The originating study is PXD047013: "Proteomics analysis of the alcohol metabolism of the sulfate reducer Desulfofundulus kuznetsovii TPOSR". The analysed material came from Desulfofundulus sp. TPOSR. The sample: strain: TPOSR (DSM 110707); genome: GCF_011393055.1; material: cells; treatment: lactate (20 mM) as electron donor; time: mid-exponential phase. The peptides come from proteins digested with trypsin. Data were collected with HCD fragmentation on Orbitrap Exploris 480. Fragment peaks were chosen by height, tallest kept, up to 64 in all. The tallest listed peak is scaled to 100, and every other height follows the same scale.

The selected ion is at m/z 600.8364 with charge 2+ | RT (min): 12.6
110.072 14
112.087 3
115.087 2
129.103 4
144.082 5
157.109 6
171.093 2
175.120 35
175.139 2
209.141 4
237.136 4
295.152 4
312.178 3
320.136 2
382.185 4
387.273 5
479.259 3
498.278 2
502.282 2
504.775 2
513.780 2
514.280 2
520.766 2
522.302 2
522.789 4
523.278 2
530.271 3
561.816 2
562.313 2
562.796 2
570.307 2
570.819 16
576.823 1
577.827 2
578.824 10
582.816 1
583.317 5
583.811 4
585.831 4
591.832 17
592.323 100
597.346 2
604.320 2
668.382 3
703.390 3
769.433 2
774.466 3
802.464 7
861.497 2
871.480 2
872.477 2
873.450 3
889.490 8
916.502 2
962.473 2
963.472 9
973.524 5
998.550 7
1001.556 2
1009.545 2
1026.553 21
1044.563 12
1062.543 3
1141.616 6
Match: RAGFTAVVSHR
Confidence in the match: 0.99
Molecular formula: C52H85N19O14
Mass error: +4.9 ppm
Matched intensity: 69%
Bond coverage: 10 of 10
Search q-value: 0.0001
Precursor neutral mass: 1199.658 Da
Assignments: imm(H) (110.07); imm(R-NH3) (112.09); y1-H2O (157.11); y1 (175.12); y2-NH3 (295.15); y2 (312.18); y3-NH3 (382.19); y4 (498.28); b10-H2O^2+ (504.78); b10^2+ (513.78); y10^2+ (522.79); precursor-H2O^2+ (591.83); precursor-NH3^2+ (592.32); y5 (597.35); b6 (604.32); y6 (668.38); b7 (703.39); y7 (769.43); a8 (774.47); b8 (802.46); a9 (861.50); b9-H2O (871.48); b9 (889.49); y8 (916.50); y9 (973.52); a10 (998.55); b10 (1026.55); y10 (1044.56)